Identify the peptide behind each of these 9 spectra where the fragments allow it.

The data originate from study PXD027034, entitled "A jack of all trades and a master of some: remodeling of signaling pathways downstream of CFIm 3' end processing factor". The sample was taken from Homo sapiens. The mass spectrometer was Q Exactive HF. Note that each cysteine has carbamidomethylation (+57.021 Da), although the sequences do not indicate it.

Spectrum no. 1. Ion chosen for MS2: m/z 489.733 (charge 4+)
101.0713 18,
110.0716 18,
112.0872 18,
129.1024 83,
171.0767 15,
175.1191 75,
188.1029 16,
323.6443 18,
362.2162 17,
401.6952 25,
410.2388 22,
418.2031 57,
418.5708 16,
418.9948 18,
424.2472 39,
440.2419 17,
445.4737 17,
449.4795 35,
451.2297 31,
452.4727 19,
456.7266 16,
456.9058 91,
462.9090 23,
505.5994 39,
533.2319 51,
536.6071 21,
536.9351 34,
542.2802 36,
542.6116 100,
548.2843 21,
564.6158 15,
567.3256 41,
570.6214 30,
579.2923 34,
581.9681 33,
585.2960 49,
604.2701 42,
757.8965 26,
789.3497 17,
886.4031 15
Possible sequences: unidentified
Observed mass: 1954.903 Da

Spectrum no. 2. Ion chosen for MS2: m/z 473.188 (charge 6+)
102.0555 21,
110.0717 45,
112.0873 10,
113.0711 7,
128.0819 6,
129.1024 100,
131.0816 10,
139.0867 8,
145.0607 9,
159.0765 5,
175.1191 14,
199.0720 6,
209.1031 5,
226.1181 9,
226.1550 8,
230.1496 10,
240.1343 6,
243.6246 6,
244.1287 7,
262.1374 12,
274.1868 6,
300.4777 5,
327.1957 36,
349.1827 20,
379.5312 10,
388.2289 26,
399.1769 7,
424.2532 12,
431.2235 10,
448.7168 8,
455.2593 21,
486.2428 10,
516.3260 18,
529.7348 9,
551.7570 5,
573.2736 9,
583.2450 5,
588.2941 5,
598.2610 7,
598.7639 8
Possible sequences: no reliable match
Observed mass: 2833.084 Da

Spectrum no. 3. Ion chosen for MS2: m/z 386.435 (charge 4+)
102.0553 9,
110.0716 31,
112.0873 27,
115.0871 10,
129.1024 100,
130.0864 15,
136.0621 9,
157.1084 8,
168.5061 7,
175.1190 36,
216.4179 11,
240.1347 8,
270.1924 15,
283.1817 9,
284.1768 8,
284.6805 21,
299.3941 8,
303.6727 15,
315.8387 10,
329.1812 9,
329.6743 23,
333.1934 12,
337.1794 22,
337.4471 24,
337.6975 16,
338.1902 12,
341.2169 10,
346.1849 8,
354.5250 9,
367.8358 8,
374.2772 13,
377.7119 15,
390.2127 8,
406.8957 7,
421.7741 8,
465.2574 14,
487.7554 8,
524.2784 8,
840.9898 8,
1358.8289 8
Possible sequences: unassigned
Observed mass: 1541.711 Da

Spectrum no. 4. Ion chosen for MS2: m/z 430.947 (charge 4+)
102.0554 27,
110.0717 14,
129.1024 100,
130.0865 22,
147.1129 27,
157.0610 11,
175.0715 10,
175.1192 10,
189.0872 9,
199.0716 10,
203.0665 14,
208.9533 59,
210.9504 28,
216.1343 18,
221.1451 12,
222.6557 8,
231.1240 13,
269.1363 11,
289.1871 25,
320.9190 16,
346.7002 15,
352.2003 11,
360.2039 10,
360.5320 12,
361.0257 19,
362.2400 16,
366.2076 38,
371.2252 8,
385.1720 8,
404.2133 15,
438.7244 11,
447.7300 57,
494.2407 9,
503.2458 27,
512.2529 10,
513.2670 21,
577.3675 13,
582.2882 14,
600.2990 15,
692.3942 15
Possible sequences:
1. KSLS[+79.9663]DSESDDSKSKK (75%)
2. KSLSDS[+79.9663]ESDDSKSKK (10%)
3. KS[+79.9663]LSDSESDDSKSKK (10%)
Protein match: Chromobox protein homolog 3 (CBX3, Q13185)
Organism: Homo sapiens
Observed mass: 1719.759 Da
Explained peaks (first sequence):
- 129.1024: y1-18
- 447.7300: y8^2
- 147.1129: y1
- 102.0554: immonium E
- 503.2458: y9-18^2
- 289.1871: y5^2
- 130.0865: y1-17
- 513.2670: b5-98
- 216.1343: b2
- 362.2400: y3
- 692.3942: y6
- 600.2990: b6-98
- 346.7002: y6^2
- 404.2133: y7^2
- 577.3675: y5
- 438.7244: y8-18^2
- 512.2529: y9^2

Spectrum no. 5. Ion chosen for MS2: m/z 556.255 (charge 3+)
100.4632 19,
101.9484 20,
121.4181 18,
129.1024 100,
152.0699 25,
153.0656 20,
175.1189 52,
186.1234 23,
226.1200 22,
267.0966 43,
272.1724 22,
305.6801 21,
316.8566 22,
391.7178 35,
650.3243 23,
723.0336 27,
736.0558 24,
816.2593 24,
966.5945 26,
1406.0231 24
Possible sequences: no peptide assigned
Observed mass: 1665.743 Da

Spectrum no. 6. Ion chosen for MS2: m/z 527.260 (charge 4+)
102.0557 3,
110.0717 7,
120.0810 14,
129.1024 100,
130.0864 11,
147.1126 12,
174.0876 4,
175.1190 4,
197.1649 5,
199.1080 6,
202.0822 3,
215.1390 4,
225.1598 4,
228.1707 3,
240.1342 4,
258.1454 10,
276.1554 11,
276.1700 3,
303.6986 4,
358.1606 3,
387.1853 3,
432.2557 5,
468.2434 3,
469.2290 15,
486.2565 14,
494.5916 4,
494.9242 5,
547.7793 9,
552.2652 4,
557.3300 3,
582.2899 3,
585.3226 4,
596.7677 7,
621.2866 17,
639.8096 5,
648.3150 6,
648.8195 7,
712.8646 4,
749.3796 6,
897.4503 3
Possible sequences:
1. KLEDVKNSPTFKS[+79.9663]FEEK (95%)
Protein match: Tumor protein D52 (TPD52, P55327)
Organism: Homo sapiens
Observed mass: 2105.011 Da
Order not shown by the fragments: K1-D4, K6-S8, P9-S13, F14-E15
Explained peaks:
- 129.1024: y1-18
- 621.2866: y5-98
- 469.2290: b4-17
- 120.0810: immonium F
- 486.2565: b4
- 147.1126: y1
- 130.0864: y1-17
- 276.1554: y2
- 258.1454: y2-18
- 648.8195: y11-98^2 13C
- 596.7677: y9^2
- 648.3150: y11-98^2
- 749.3796: y6-98
- 199.1080: PT internal
- 585.3226: b5
- 174.0876: NS-28 internal
- 225.1598: b2-17
- 552.2652: y4
- 557.3300: a5
- 358.1606: LED internal
- 276.1700: FK internal
- 102.0557: immonium E
- 468.2434: b4-18
- 228.1707: VK internal
- 202.0822: NS internal
- 387.1853: y3-18

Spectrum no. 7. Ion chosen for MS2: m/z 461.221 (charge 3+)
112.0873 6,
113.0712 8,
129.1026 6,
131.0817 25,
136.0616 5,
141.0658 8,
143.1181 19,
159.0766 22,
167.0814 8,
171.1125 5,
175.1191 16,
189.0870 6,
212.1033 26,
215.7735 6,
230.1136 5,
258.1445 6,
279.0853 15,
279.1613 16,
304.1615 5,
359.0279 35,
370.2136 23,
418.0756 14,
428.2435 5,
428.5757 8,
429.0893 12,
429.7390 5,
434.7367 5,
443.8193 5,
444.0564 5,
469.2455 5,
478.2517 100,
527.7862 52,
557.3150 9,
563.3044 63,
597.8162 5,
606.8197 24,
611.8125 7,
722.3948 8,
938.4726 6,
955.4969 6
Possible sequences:
1. ASAVSELS[+79.9663]PRER (99%)
Protein match: Thyroid hormone receptor-associated protein 3 (THRAP3, Q9Y2W1)
Organism: Homo sapiens
Observed mass: 1380.641 Da
Order not shown by the fragments: A1-S2, V4-S8, P9-R10
Explained peaks:
- 478.2517: y8-98^2
- 563.3044: y10-98^2
- 527.7862: y9-98^2
- 212.1033: b3-18
- 131.0817: a2
- 606.8197: y11-98^2
- 370.2136: y6-98^2
- 159.0766: b2
- 143.1181: AV-28 internal
- 175.1191: y1
- 279.1613: y4^2
- 557.3150: y4
- 141.0658: b2-18
- 955.4969: y8-98
- 112.0873: immonium R-17
- 258.1445: SAV internal
- 434.7367: y7-98^2
- 230.1136: b3
- 171.1125: AV internal
- 304.1615: y2

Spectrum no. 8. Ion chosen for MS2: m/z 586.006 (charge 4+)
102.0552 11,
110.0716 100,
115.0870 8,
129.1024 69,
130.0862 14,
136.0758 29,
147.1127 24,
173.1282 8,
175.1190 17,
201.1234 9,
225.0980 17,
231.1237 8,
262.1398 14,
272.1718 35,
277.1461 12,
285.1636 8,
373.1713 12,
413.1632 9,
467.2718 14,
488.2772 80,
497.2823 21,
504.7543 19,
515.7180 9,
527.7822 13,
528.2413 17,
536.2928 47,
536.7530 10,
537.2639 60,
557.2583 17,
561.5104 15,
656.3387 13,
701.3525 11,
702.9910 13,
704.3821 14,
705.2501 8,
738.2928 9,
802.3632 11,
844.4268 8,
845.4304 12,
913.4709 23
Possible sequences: none found
Observed mass: 2339.995 Da

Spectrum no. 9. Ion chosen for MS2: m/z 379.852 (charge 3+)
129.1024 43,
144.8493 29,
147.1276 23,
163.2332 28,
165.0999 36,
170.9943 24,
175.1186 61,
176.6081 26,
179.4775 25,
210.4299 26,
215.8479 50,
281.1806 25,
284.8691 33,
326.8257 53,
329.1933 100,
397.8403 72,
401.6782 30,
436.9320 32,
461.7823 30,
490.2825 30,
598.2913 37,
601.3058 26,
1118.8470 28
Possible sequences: none found
Observed mass: 1136.534 Da